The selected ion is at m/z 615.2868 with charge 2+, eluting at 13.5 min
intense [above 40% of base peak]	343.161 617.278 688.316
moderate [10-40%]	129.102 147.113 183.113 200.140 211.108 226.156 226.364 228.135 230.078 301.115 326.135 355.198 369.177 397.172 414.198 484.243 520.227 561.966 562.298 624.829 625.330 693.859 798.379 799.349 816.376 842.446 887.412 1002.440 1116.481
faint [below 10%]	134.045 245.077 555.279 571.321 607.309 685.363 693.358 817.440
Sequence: LNDAQAPKEED
Confidence: 99%
Formula: C50H80N14O22; Calculated mass: 1228.5572 Da; Explained intensity: 67%; Backbone bonds with an ion: 9 of 10; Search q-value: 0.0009; From protein: Immunoglobulin G-binding protein A (spa, P38507); Residues: 320-330; Specificity: one end was not made by the enzyme; Order not fixed by the main ion series: K8-E9
Fragment matches:
| m/z | ion |
|---|---|
| 617.278 | y5 |
| 688.316 | y6 |
| 343.161 | b3 |
| 1002.440 | y9 |
| 228.135 | b2 |
| 226.156 | int. PK |
| 799.349 | y7-17 |
| 887.412 | y8 |
| 301.115 | int. NDA |
| 1116.481 | y10 |
| 211.108 | b2-17 |
| 414.198 | b4 |
| 230.078 | int. ND |
| 816.376 | y7 |
| 484.243 | b9^2 |
| 326.135 | b3-17 |
| 520.227 | y4 |
| 397.172 | b4-17 |
| 355.198 | int. PKE |
| 200.140 | a2 |
| 134.045 | y1 |
| 245.077 | y2-18 |

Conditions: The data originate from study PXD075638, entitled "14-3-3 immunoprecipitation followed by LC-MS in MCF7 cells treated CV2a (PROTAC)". The material is from Homo sapiens. Recorded for this sample: strain: MCF7; material: cells; extract: pan-14-3-3 immunoprecipitation. Enzymatic digestion was performed using trypsin. MS instrument: Orbitrap Exploris 480 | fragmentation: HCD.